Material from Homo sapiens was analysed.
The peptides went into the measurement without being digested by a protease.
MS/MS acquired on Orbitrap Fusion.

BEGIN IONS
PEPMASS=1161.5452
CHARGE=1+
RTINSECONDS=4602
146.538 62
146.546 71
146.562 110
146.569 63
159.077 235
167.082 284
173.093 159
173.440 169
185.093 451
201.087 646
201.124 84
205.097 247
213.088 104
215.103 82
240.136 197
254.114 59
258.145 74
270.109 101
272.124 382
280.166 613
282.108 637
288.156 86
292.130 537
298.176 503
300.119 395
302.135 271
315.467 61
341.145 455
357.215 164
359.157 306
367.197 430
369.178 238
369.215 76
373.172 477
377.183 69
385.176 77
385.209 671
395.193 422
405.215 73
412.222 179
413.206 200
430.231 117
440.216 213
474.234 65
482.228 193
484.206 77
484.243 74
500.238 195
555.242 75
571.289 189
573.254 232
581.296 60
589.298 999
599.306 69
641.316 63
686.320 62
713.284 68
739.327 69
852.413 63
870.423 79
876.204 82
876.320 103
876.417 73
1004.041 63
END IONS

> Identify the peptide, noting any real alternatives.
AEASVDPSLSW
Estimated confidence: 99%

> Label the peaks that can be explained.
y1 = 205.10 | y2 = 292.13 | y3 = 405.22 | y5 = 589.30 | b2 = 201.09 | b3 = 272.12 | b4 = 359.16 | b6 = 573.25 | b9 = 870.42 | y4-H2O = 474.23 | y5-H2O = 571.29 | y6-H2O = 686.32 | b5-H2O = 440.22 | b6-H2O = 555.24 | b8-H2O = 739.33 | b9-H2O = 852.41 | a2 = 173.09 | int ASV-H2O = 240.14 | int ASV = 258.15 | int PSL-H2O = 280.17 | int DPS-H2O = 282.11 | int SLS = 288.16 | int PSL = 298.18 | int DPS = 300.12 | int SVD = 302.14 | int ASVD = 373.17 | int PSLS = 385.21 | int DPSL = 413.21